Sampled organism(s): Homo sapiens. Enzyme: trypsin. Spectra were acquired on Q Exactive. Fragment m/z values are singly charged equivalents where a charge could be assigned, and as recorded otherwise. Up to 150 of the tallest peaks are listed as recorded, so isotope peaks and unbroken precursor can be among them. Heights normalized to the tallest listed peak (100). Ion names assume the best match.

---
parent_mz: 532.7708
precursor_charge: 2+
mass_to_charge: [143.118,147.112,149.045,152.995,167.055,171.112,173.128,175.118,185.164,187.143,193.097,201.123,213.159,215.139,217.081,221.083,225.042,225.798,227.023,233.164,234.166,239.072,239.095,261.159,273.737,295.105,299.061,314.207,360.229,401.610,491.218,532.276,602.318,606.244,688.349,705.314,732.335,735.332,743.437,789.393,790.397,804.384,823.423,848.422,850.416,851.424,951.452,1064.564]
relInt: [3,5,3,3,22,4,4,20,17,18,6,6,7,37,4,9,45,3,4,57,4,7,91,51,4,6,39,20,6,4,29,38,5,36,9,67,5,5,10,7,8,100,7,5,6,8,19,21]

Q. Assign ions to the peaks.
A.
175.118 → y1+
233.164 → a2+
234.166 → a2+ isotope
261.159 → b2+
360.229 → b3+
491.218 → y4+
606.244 → y5+
705.314 → y6+
804.384 → y7+
951.452 → y8+

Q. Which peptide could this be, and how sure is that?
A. IFVVDSNDR
Assignment confidence: 99%

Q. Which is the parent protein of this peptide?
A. ADP-ribosylation factor 1 (ARF1, P84077), residues 89 to 97 (not unique: other genes encoding it, 3).

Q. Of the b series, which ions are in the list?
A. b2 and b3.

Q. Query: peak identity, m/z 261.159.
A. That peak, m/z 261.159, is b2+: the first 2 residues (IF), charge 1+.

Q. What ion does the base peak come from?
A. Ion: y7+. m/z: 804.384. Corresponds to the last 7 residues (VVDSNDR), charge 1+.